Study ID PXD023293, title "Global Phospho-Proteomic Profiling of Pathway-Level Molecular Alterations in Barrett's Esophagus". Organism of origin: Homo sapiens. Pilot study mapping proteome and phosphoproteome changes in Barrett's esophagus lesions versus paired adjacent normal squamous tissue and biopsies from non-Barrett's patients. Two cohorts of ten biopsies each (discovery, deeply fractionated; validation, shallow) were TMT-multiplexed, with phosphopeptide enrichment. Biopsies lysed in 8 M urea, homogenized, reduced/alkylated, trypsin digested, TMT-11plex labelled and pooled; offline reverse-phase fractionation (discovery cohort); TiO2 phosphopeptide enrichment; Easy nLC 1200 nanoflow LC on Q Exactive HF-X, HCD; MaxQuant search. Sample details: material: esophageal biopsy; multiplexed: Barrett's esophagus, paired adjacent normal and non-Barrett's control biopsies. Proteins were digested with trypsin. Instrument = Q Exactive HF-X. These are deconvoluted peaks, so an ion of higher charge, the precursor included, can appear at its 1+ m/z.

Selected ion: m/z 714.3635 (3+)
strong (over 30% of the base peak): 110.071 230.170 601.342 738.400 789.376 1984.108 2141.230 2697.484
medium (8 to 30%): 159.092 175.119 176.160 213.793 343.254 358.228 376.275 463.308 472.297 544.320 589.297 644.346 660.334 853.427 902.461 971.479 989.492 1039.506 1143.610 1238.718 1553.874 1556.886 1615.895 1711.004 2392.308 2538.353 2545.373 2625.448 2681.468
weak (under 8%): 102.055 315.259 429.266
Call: [TMT6plex]-QAC[Carbamidomethyl]AELSLWDHGALANR
P(correct): 99%
PTMs: a TMT 6/10/11-plex tag on the N-terminus and carbamidomethylation on C3
Calculated mass: 2140.0687 Da
Cleavages seen: 13 of 16
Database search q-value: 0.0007
Organism: Homo sapiens
Observed mass: 2140.069 Da
Residues the ladder does not order: A13-N16
Marked peaks:
| m/z | ion |
|---|---|
| 102.055 | imm E |
| 110.071 | imm H |
| 159.092 | imm W |
| 175.119 | y1+ |
| 230.170 | tag ion |
| 358.228 | b1+ |
| 429.266 | b2+ |
| 544.320 | y5+ |
| 589.297 | b3+ |
| 601.342 | y6+ |
| 660.334 | b4+ |
| 738.400 | y7+ |
| 789.376 | b5+ |
| 853.427 | y8+ |
| 902.461 | b6+ |
| 971.479 | b7-H2O+ |
| 989.492 | b7+ |
| 1039.506 | y9+ |